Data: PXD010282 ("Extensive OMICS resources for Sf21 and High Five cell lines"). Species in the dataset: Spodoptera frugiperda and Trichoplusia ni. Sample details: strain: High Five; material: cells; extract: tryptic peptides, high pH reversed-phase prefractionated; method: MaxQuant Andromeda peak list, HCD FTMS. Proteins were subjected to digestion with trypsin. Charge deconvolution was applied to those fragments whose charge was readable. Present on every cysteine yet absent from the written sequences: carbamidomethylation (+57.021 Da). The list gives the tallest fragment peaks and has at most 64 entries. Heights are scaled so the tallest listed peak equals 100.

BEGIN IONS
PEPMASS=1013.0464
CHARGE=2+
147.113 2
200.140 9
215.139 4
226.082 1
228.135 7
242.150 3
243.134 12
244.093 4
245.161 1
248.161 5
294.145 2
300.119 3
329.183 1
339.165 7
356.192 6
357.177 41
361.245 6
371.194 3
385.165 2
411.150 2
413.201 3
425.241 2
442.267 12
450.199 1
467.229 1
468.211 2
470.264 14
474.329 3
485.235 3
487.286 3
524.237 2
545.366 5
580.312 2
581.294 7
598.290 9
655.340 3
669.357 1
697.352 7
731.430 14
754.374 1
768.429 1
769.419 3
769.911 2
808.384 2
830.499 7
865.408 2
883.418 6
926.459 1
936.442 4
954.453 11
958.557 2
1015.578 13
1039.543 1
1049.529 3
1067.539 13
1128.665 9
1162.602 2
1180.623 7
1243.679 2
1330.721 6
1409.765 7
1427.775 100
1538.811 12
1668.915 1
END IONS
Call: LENLQPSDLGQVGEAIITK
Match confidence: confident, 99%
Other candidates: -
Modifications: none; Precursor mass error: -0.4 ppm; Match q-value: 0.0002; Measured neutral mass: 2024.078 Da
Ion assignments:
147.113	y1
200.140	int. NL-CO
215.139	a2
226.082	int. EN-H2O
228.135	int. NL
242.150	int. LQ
243.134	b2
244.093	int. EN
248.161	y2
300.119	int. PSD
329.183	a3
339.165	b3-H2O
356.192	int. NLQ
357.177	b3
361.245	y3
371.194	int. GEAI
413.201	int. PSDL
442.267	a4
470.264	b4
474.329	y4
485.235	int. ENLQ
545.366	y5
580.312	b5-H2O
581.294	b5-NH3
731.430	y7
769.419	y15-H2O 2+
769.911	y15-NH3 2+
830.499	y8
958.557	y9
1015.578	y10
1039.543	a10
1049.529	b10-H2O
1067.539	b10
1128.665	y11
1243.679	y12
1330.721	y13
1409.765	y14-H2O
1427.775	y14
1538.811	y15-NH3
1668.915	y16